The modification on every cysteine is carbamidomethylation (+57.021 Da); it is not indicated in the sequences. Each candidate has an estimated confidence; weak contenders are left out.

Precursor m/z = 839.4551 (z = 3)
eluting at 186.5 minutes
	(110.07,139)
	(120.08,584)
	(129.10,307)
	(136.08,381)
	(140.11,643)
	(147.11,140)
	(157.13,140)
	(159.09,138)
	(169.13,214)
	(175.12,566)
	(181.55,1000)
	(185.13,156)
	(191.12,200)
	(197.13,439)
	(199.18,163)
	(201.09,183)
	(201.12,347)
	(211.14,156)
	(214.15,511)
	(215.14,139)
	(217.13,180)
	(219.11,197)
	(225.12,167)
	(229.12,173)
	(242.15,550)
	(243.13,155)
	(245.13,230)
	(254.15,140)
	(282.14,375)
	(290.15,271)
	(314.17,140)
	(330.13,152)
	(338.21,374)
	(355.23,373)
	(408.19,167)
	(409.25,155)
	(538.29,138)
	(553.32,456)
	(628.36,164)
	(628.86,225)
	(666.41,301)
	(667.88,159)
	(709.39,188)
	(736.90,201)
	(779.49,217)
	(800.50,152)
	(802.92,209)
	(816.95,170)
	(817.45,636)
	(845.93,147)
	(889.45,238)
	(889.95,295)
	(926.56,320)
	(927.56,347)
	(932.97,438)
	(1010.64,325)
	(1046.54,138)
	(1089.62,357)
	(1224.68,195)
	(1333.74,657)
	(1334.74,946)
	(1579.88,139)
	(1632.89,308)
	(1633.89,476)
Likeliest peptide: QLLAEESLPTTPFYFILGK[+56.0262]HR
Match probability: 90%
Other contenders: none
Modifications: propionylation on K19 | Calculated mass: 2515.3475 Da | Mass error: -1.6 ppm | Matched intensity: 47% | Backbone bonds with an ion: 10 of 20 | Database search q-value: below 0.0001 | From protein: WD repeat-containing protein 75 (WDR75, Q8IWA0) | Location: 683-703 | Protein's organism: Homo sapiens | Neutral mass: 2515.343 Da
Matched peaks: 1334.74 -> y10+i, 1333.74 -> y10, 120.08 -> immonium F, 175.12 -> y1, 242.15 -> b2, 214.15 -> a2, 1633.89 -> y13+i, 553.32 -> y4, 136.08 -> immonium Y, 338.21 -> b3-NH3, 355.23 -> b3, 1089.62 -> y8, 927.56 -> y7+i, 926.56 -> y7, 1632.89 -> y13, 666.41 -> y5, 779.49 -> y6, 816.95 -> y13²⁺, 225.12 -> b2-NH3, 408.19 -> int(PFY), 409.25 -> b4-NH3, 330.13 -> int(AEE), 314.17 -> int(LAE), 110.07 -> immonium H, 538.29 -> b5-NH3

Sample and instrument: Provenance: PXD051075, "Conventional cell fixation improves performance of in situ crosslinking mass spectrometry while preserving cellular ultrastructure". Organisms in this study: Escherichia coli and Homo sapiens. Live, formaldehyde-fixed or fixed+permeabilized A549 cells labeled with 1 mM NHS ester for 30 min, Tris-quenched, formaldehyde reversed by boiling, SP3 cleanup, trypsin digest, C18 ZipTip; nanoLC C18 50 cm, Orbitrap Eclipse DDA stepped HCD. The sample: strain: A549; material: cells; treatment: 4% formaldehyde fixation; dose: 1 mM labeling reagent; time: 30 min labeling; medium: Ham's F-12K with 10% FBS. Digested with trypsin. Instrument and fragmentation method: Orbitrap Eclipse, HCD.